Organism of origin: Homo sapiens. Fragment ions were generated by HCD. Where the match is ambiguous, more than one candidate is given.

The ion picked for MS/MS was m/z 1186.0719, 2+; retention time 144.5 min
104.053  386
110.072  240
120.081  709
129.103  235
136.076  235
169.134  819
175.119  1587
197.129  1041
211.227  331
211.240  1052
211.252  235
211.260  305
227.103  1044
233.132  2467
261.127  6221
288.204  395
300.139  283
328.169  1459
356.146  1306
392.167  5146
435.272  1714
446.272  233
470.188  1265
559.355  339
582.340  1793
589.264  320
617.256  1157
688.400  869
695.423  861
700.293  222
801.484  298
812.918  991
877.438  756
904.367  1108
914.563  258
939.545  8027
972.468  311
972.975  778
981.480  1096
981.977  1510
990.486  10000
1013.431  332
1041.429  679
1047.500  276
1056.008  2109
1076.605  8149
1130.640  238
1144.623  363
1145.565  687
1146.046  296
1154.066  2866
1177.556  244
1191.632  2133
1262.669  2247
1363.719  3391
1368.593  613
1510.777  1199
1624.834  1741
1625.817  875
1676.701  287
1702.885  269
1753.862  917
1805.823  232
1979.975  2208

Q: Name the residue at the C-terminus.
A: That is arginine (R).

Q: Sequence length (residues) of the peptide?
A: Peptide length = 19 residues.

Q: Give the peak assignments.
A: 175.119 is y_1; 288.204 is y_2; 435.272 is y_3; 582.340 is y_4; 695.423 is y_5; 939.545 is y_7; 1076.605 is y_8; 1191.632 is y_9; 1262.669 is y_10; 1363.719 is y_11; 1510.777 is y_12; 1624.834 is y_13; 812.918 is y_13(2+); 1753.862 is y_14; 877.438 is y_14(2+); 1979.975 is y_16; 990.486 is y_16(2+); 1056.008 is y_17(2+); 261.127 is b_2; 392.167 is b_3; 1676.701 is b_14; 981.480 is y_16-H2O(2+); 981.977 is y_16-NH3(2+); 1047.500 is y_17-NH3(2+); 197.129 is b_2-CH4SO; 328.169 is b_3-CH4SO; 1368.593 is b_12-CH4SO; 233.132 is a_2; 1154.066 is precursor-CH4SO(2+); 1177.556 is precursor-NH3(2+); 227.103 is internal PE; 356.146 is internal PEE; 470.188 is internal PEEN; 617.256 is internal PEENF; 104.053 is M immonium; 110.072 is H immonium; 120.081 is F immonium

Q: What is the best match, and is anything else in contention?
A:
  M(+15.99)LMPEENFTADHPFLFFIR: 0.99

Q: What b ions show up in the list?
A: b2, b3 and b14.

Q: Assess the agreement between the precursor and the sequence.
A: The calculated value is m/z 1186.0661, and the resulting error is +4.9 ppm.

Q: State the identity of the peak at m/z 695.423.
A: That's y_5 at m/z 695.423, in other words the last 5 residues (LFFIR), charge 1+.

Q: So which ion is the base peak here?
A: It is y_16(2+) at m/z 990.486: the last 16 residues (PEENFTADHPFLFFIR), charge 2+.